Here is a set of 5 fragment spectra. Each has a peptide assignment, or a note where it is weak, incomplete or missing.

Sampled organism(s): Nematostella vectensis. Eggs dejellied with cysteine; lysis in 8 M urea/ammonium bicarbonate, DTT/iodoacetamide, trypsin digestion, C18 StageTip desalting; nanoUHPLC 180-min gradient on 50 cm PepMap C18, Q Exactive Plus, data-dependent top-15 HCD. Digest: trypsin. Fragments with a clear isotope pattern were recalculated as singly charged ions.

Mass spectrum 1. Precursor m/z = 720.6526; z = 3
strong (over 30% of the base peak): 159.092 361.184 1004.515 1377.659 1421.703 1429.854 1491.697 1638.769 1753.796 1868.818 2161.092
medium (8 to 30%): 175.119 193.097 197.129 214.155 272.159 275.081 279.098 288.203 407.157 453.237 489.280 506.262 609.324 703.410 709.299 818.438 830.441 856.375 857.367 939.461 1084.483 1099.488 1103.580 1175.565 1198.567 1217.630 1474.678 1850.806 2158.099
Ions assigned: 175.12 [y1 +R] | 361.18 [y3 +GE] | 489.28 [y4 +K] | 703.41 [y6 +TL] | 818.44 [y7 +D] | 1004.52 [y8 +W] | 1103.58 [y9 +V] | 1217.63 [y10 +N] | 609.32 [y10 2+] | 1377.66 [y11 +C[Carbamidomethyl]] | 1491.70 [y12 +N] | 1638.77 [y13 +F] | 1753.80 [y14 +D] | 1868.82 [y15 +D] | 407.16 [b4] | 1474.68 [y12-NH3] | 1850.81 [y15-H2O] | 275.08 [int NC[Carbamidomethyl]] | 279.10 [int YD] | 159.09 [imm(W)]
Proposed peptide: AGYDDFNC[Carbamidomethyl]NVWDTLKGER, confident
Mods: carbamidomethylation on C8; Elemental formula: C93H134N26O32S; Protein match: Uncharacterized protein (NEMVEDRAFT_v1g105798, A7S5Z1); Position in protein: 287-304; Order taken from the database: A1-Y3, T13-L14, G16-E17

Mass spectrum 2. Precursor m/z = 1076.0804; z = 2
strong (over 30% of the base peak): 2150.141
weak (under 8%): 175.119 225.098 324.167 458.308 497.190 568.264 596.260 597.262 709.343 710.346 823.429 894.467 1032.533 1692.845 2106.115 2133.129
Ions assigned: 175.12 [y1 +R] | 458.31 [y4 +VAL] | 225.10 [b2 +SH] | 324.17 [b3 +V] | 1692.85 [b16] | 2150.14 [prec]
Proposed peptide: SHVIVMAATNRPNSVDVALR picked at isotope +1, possible

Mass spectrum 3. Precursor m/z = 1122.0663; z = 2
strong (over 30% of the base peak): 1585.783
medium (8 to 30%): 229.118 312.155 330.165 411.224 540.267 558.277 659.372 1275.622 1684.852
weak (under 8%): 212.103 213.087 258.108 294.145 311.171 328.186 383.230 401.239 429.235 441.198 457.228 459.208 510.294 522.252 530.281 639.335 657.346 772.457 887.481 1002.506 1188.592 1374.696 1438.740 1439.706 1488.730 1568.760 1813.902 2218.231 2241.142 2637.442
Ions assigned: 659.37 [y7] | 772.46 [y8 +I] | 887.48 [y9 +D] | 1002.51 [y10 +D] | 1188.59 [y11 +W] | 1275.62 [y12 +S] | 1374.70 [y13 +V] | 1488.73 [y14 +N] | 1585.78 [y15 +P] | 1684.85 [y16 +V] | 1813.90 [y17 +E] | 330.17 [b3 +ETV] | 429.24 [b4 +V] | 558.28 [b5 +E] | 657.35 [b6 +V] | 1568.76 [y15-NH3] | 213.09 [b2-H2O] | 312.16 [b3-H2O] | 411.22 [b4-H2O] | 540.27 [b5-H2O] | 639.34 [b6-H2O] | 401.24 [a4] | 530.28 [a5] | 212.10 [int PN] | 229.12 [int VE] | 311.17 [int VPN] | 328.19 [int VVE]
Proposed peptide: ETVVEVPNVSWDDIGGLEGVK picked at isotope +1, confident
Mods: none; Elemental formula: C99H156N24O35; Protein match: vesicle-fusing ATPase (NEMVEDRAFT_v1g190325, A7SJ61); Position in protein: 461-481; Order taken from the database: E1-V3, G15-K21

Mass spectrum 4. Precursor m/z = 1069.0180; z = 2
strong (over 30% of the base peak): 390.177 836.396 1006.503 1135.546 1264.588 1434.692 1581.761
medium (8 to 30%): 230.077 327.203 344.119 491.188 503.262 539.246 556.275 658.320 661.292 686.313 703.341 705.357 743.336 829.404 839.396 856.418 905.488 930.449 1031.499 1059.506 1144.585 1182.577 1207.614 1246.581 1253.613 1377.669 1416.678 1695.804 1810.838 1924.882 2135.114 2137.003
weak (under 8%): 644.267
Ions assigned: 390.18 [y3 +HAY] | 503.26 [y4 +I] | 705.36 [y6 +TT] | 836.40 [y7 +M] | 1006.50 [y9 +GL] | 1135.55 [y10 +E] | 1264.59 [y11 +E] | 1377.67 [y12 +L] | 1434.69 [y13 +G] | 1581.76 [y14 +F] | 1695.80 [y15 +N] | 1810.84 [y16 +D] | 1924.88 [y17 +N] | 327.20 [b3 +VIN] | 556.28 [b5 +DN] | 703.34 [b6 +F] | 1246.58 [y11-H2O] | 1416.68 [y13-H2O] | 839.40 [y15-H2O 2+] | 539.25 [b5-NH3] | 686.31 [b6-NH3] | 743.34 [b7-NH3] | 856.42 [b8-NH3] | 230.08 [int ND] | 344.12 [int NDN] | 491.19 [int NDNF]
Proposed peptide: VINDNFGLEEGLMTTIHAY, confident
Mods: none; Elemental formula: C95H145N23O31S; Protein match: Glyceraldehyde-3-phosphate dehydrogenase (NEMVEDRAFT_v1g243086, A7S5Y2); Position in protein: 161-179; Order taken from the database: V1-I2, G11-L12, H17-Y19

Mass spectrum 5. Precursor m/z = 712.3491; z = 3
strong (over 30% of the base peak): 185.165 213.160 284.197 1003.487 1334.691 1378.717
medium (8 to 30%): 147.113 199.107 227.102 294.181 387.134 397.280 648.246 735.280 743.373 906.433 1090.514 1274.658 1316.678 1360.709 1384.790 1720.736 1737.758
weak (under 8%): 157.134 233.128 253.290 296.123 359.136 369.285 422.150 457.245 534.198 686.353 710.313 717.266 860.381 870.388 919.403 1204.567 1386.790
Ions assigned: 147.11 [y1 +K] | 294.18 [y2 +F] | 457.25 [y3 +Y] | 686.35 [y5 +TQ] | 743.37 [y6 +G] | 906.43 [y7 +Y] | 1003.49 [y8 +P] | 1090.51 [y9 +S] | 1204.57 [y10 +N] | 1737.76 [y14] | 213.16 [b2 +IV] | 284.20 [b3 +A] | 397.28 [b4 +L] | 1720.74 [y14-NH3] | 860.38 [y14-H2O 2+] | 185.17 [a2] | 369.29 [a4] | 199.11 [int PE-CO] | 227.10 [int PE] | 387.13 [int PEC[Carbamidomethyl]] | 422.15 [int C[Carbamidomethyl]FN] | 534.20 [int PEC[Carbamidomethyl]F] | 648.25 [int PEC[Carbamidomethyl]FN] | 710.31 [int PYGTQY] | 735.28 [int PEC[Carbamidomethyl]FNS]
Proposed peptide: IVALPEC[Carbamidomethyl]FNSPYGTQYFK picked at isotope +1, confident
Mods: carbamidomethylation on C7; Elemental formula: C100H144N22O28S; Protein match: omega-amidase (NEMVEDRAFT_v1g139747, A7T002); Position in protein: 42-59; Order taken from the database: I1-V2, P5-F8, T14-Q15